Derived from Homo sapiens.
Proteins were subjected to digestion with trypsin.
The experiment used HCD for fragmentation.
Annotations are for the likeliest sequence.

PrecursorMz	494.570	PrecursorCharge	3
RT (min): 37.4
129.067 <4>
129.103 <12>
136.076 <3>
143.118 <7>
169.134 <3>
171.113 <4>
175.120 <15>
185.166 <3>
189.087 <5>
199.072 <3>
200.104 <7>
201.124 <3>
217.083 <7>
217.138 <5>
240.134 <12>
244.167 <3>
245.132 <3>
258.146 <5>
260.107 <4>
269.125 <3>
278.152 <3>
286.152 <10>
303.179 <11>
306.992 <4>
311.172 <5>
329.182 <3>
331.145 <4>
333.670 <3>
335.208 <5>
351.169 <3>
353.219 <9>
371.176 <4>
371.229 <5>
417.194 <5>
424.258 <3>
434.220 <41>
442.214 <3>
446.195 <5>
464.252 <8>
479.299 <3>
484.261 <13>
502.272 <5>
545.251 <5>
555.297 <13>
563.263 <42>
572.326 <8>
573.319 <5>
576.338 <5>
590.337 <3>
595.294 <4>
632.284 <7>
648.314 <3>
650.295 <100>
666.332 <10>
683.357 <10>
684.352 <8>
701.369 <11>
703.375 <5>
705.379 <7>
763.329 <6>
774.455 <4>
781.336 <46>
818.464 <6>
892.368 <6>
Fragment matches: 175.120 -> y1 +R, 303.179 -> y2 +Q, 434.220 -> y3 +M, 563.263 -> y4 +E, 650.295 -> y5 +S, 781.336 -> y6 +M, 258.146 -> b2 +EK, 371.229 -> b3 +I, 502.272 -> b4 +M, 701.369 -> b6 +AQ, 286.152 -> y2-NH3, 417.194 -> y3-NH3, 545.251 -> y4-H2O, 632.284 -> y5-H2O, 763.329 -> y6-H2O, 892.368 -> y7-NH3, 446.195 -> y7-H2O(2+), 240.134 -> b2-H2O, 353.219 -> b3-H2O, 484.261 -> b4-H2O, 555.297 -> b5-H2O, 278.152 -> b5-H2O(2+), 683.357 -> b6-H2O, 189.087 -> int. SE-CO, 199.072 -> int. SE-H2O, 200.104 -> int. AQ, 217.083 -> int. SE, 217.138 -> int. IM-CO, 245.132 -> int. IM, 260.107 -> int. QM, 331.145 -> int. MAQ
Proposed peptide: EKIMAQMSEMQR
Certainty: confident
PTMs: none
Matched intensity: 74%
Protein match: E3 ubiquitin-protein ligase UBR2 (UBR2, Q8IWV8)
Protein positions: 1043-1054
Taxon: Homo sapiens
Residues the ladder does not order: E1-K2, A5-Q6